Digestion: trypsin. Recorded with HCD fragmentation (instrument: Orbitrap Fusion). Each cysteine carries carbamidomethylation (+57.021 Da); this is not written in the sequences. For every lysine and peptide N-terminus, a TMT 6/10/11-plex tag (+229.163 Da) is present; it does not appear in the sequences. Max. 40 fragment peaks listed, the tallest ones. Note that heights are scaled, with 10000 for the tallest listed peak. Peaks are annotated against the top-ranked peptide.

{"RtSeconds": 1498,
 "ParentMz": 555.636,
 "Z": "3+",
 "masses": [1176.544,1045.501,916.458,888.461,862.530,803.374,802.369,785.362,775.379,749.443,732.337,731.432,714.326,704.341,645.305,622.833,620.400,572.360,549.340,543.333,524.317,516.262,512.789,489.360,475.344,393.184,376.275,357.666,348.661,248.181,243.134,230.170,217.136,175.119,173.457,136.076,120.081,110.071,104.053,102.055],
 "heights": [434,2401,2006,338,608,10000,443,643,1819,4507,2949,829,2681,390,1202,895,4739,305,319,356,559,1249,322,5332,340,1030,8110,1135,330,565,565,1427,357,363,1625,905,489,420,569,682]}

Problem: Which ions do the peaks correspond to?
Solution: y1 376.275, y2 489.360, y3 620.400, y4 749.443, y5 862.530, b3 516.262, b4 645.305, b5 732.337, b6 803.374, b7 916.458, b8 1045.501, b9 1176.544, y4-H2O 731.432, b5-H2O 714.326, b6-H2O 785.362, a5 704.341, a6 775.379, a7 888.461, int(IE) 243.134, Imm-E 102.055, Imm-M 104.053, whole tag 230.170

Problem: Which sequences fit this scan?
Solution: GNDESAIEMIK (99%)

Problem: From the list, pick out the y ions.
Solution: y1, y2, y3, y4 and y5.

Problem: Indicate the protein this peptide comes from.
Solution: WD repeat-containing protein 11 (WDR11, Q9BZH6), residues 565 to 575.

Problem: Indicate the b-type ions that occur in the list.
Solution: b3, b4, b5, b6, b7, b8 and b9.